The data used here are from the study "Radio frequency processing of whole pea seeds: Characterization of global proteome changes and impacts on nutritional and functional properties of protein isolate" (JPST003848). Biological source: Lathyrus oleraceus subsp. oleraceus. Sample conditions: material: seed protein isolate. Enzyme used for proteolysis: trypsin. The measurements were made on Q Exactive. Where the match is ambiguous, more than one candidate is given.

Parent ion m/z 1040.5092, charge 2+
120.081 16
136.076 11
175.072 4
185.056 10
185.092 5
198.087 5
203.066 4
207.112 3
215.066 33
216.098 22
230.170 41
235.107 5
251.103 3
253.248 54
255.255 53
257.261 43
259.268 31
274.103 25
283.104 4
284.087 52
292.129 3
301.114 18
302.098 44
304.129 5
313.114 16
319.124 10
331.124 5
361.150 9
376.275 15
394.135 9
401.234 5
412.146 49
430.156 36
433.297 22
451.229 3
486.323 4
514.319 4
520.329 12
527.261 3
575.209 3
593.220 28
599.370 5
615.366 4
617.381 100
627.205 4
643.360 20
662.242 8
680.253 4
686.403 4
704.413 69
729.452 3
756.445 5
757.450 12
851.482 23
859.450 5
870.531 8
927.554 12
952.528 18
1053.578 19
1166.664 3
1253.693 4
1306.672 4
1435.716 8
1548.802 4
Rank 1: (ac)-GDSQYSFSLTTFSPSGK(tmt), secure, 99%
Formula: C90[13C]4H139N20[15N]O32; Precursor mass error: +1.9 ppm; Matched intensity: 68%; Source protein: Proteasome subunit alpha type (KIW84_010262, A0A9D4YJD4); Protein positions: 2-18; Taxon: Pisum sativum
Fragment matches:
120.081 16 Imm-F
136.076 11 Imm-Y
175.072 4 int. DS-CO
185.056 10 int. DS-H2O
185.092 5 int. SP
198.087 5 int. SQ-H2O
203.066 4 int. DS
207.112 3 int. SF-CO
215.066 33 b2
216.098 22 int. SQ
230.170 41 tag ion
235.107 5 int. SF
251.103 3 int. YS
253.248 54 ?
255.255 53 ?
257.261 43 ?
259.268 31 ?
274.103 25 a3
283.104 4 ?
284.087 52 b3-H2O
292.129 3 int. QY
301.114 18 ?
302.098 44 b3
304.129 5 ?
313.114 16 int. DSQ-H2O
319.124 10 ?
331.124 5 int. DSQ
361.150 9 ?
376.275 15 y1
394.135 9 ?
401.234 5 ?
412.146 49 b4-H2O
430.156 36 b4
433.297 22 y2
451.229 3 ?
486.323 4 ?
514.319 4 ?
520.329 12 y3
527.261 3 ?
575.209 3 b5-H2O
593.220 28 b5
599.370 5 y4-H2O
615.366 4 ?
617.381 100 y4
627.205 4 ?
643.360 20 ?
662.242 8 b6-H2O
680.253 4 b6
686.403 4 y5-H2O
704.413 69 y5
729.452 3 ?
756.445 5 ?
757.450 12 ?
851.482 23 y6
859.450 5 ?
870.531 8 ?
927.554 12 ?
952.528 18 y7
1053.578 19 y8
1166.664 3 y9
1253.693 4 y10
1306.672 4 ?
1435.716 8 ?
1548.802 4 ?